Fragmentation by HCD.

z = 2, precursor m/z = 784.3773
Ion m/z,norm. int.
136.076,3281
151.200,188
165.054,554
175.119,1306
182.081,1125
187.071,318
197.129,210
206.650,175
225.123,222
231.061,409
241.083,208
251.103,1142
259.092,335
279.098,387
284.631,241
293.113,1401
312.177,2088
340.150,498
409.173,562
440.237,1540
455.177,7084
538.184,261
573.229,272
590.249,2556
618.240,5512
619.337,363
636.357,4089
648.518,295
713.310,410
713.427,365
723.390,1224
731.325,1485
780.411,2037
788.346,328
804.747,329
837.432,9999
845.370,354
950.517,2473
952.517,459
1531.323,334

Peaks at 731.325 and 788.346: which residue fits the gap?
The step is 57.021; glycine (G) has residue mass 57.021 and matches it.

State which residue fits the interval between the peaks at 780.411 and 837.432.
Observed 57.021, residue mass 57.021, matched to glycine (G).

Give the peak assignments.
{"175.119": "y1", "312.177": "y2", "440.237": "y3", "636.357": "y5", "723.390": "y6", "780.411": "y7", "837.432": "y8", "950.517": "y9", "225.123": "b2", "340.150": "b3", "455.177": "b4", "618.240": "b5", "731.325": "b6", "788.346": "b7", "845.370": "b8", "619.337": "y5-NH3", "713.310": "b6-H2O", "197.129": "a2", "590.249": "a5", "231.061": "internal DD", "251.103": "internal DY-CO", "279.098": "internal DY", "136.076": "Imm-Y"}

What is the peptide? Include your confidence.
(pyro)-QLDDYLGGSPVQHR
Match confidence: very high

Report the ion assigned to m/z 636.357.
The signal at m/z 636.357 corresponds to y5, namely the last 5 residues (PVQHR), charge 1+.